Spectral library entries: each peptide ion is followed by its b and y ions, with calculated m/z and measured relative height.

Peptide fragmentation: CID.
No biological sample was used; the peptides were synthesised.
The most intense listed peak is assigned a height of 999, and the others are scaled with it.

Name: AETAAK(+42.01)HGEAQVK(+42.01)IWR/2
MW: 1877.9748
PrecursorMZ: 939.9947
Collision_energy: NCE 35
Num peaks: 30
361.198 90 y2
444.209 30 b5
474.282 80 y3
564.812 10 y9 2+
568.770 20 b11 2+
614.314 70 b6
633.341 100 y10 2+
644.388 190 y4
718.394 140 y11 2+
743.456 110 y5
751.373 290 b7
753.912 100 y12 2+
789.431 110 y13 2+
808.395 100 b8
839.955 340 y14 2+
871.515 120 y6
904.476 30 y15 2+
942.552 30 y7
1008.474 90 b10
1071.595 130 y8
1128.616 969 y9
1136.533 100 b11
1235.601 140 b12
1265.675 999 y10
1405.707 110 b13
1435.781 150 y11
1506.818 50 y12
1518.791 120 b14
1577.855 10 y13
1704.870 80 b15

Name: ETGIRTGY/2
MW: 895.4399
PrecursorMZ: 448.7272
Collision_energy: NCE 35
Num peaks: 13
182.081 360 y1
231.098 40 b2
239.103 170 y2
333.682 170 y6 2+
340.150 390 y3
358.190 20 b7 2+
384.206 90 y7 2+
401.203 30 b4
496.251 999 y4
557.304 20 b5
609.336 30 y5
666.357 150 y6
715.373 30 b7

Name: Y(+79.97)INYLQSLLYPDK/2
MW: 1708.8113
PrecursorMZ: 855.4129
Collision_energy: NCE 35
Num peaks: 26
262.140 30 y2
357.121 120 b2
359.193 689 y3
374.716 190 y6 2+
471.164 70 b3
522.256 739 y4
538.803 120 y9 2+
620.335 20 y10 2+
634.227 340 b4
635.340 270 y5
677.356 50 y11 2+
733.898 100 y12 2+
747.311 270 b5
748.424 100 y6
835.456 390 y7
875.370 110 b6
962.402 70 b7
963.515 400 y8
1075.486 170 b8
1076.599 410 y9
1188.570 689 b9
1239.662 200 y10
1351.633 999 b10
1353.705 230 y11
1448.686 10 b11
1563.713 90 b12

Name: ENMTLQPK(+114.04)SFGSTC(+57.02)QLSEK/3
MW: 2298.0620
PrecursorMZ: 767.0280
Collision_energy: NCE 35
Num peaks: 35
244.093 40 b2
276.155 40 y2
363.187 70 y3
382.684 10 y6 2+
433.208 10 y7 2+
476.271 80 y4
476.724 40 y8 2+
505.235 40 y9 2+
528.761 30 b8 2+
572.277 80 b9 2+
578.769 80 y10 2+
589.265 60 b5
604.330 70 y5
622.285 90 y11 2+
674.322 70 b11 2+
717.324 140 b6
717.838 140 b12 2+
743.354 140 y12 2+
791.880 999 y13 2+
848.377 220 b14 2+
855.909 310 y14 2+
865.408 80 y7
912.406 320 b15 2+
952.440 60 y8
962.975 410 y16 2+
968.948 20 b16 2+
1009.462 160 y9
1012.464 60 b17 2+
1028.495 250 y17 2+
1056.514 40 b8
1076.985 50 b18 2+
1085.517 20 y18 2+
1143.546 20 b9
1156.530 30 y10
1243.562 40 y11

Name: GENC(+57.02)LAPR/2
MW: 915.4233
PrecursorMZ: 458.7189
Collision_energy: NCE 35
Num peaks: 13
175.119 60 y1
187.071 90 b2
272.172 999 y2
301.114 60 b3
308.665 20 y5 2+
343.209 699 y3
365.687 589 y6 2+
430.208 210 y7 2+
574.229 310 b5
616.324 120 y5
645.266 500 b6
730.366 270 y6
742.319 30 b7

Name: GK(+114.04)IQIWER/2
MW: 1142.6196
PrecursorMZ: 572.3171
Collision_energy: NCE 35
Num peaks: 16
175.119 60 y1
271.158 70 b4 2+
300.167 280 b2
304.162 180 y2
366.195 20 y5 2+
413.251 519 b3
422.737 10 y6 2+
490.241 849 y3
541.309 180 b4
543.806 180 y7 2+
603.325 420 y4
654.393 460 b5
731.383 909 y5
840.473 160 b6
844.468 999 y6
969.515 150 b7

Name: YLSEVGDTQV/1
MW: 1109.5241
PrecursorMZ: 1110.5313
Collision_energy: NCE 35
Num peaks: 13
347.193 20 y3
364.187 20 b3
493.229 50 b4
519.241 90 y5
592.298 220 b5
618.309 360 y6
649.319 70 b6
747.352 120 y7
764.346 460 b7
834.384 330 y8
865.394 500 b8
947.468 40 y9
993.452 999 b9

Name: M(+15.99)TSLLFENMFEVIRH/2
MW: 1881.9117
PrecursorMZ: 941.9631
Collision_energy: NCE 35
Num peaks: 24
312.178 272 y2
425.262 227 y3
449.206 45 b4
524.330 318 y4
562.291 136 b5
653.373 363 y5
709.359 45 b6
774.406 182 y12 2+
800.441 454 y6
817.922 409 y13 2+
838.401 91 b7
864.428 91 b14 2+
931.482 136 y7
1045.525 545 y8
1083.485 136 b9
1174.567 636 y9
1230.553 91 b10
1321.636 999 y10
1359.596 136 b11
1434.720 363 y11
1458.664 91 b12
1547.804 91 y12
1571.748 136 b13
1727.849 272 b14

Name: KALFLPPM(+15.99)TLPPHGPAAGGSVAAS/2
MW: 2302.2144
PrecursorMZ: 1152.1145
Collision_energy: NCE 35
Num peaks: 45
460.292 70 b4
573.376 500 b5
619.305 20 y8
644.836 20 y15 2+
661.881 20 b12 2+
670.429 50 b6
690.342 20 y9
730.410 10 b13 2+
767.481 20 b7
768.877 30 y17 2+
787.394 80 y10
807.447 10 b15 2+
817.404 20 y18 2+
842.966 30 b16 2+
844.416 140 y11
865.930 260 y19 2+
878.484 50 b17 2+
906.995 30 b18 2+
914.517 40 b8
922.472 40 y20 2+
935.506 50 b19 2+
979.022 40 b20 2+
981.475 300 y12
996.006 20 y21 2+
1015.565 60 b9
1028.556 300 b21 2+
1052.548 30 y22 2+
1064.075 180 b22 2+
1078.528 80 y13
1088.067 280 y23 2+
1099.593 649 b23 2+
1128.649 529 b10
1175.580 779 y14
1225.701 30 b11
1288.664 60 y15
1389.712 30 y16
1459.813 180 b13
1516.834 70 b14
1536.748 40 y17
1633.800 80 y18
1684.924 30 b16
1730.853 999 y19
1755.961 20 b17
1843.937 70 y20
1991.005 10 y21

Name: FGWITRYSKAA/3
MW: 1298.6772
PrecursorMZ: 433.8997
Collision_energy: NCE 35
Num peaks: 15
161.092 11 y2
205.097 187 b2
348.195 44 y6 2+
376.219 33 y4
381.208 33 b6 2+
391.176 154 b3
398.719 307 y7 2+
455.261 560 y8 2+
504.261 77 b4
539.282 88 y5
548.301 999 y9 2+
570.303 22 b9 2+
576.812 922 y10 2+
605.308 22 b5
796.431 11 y7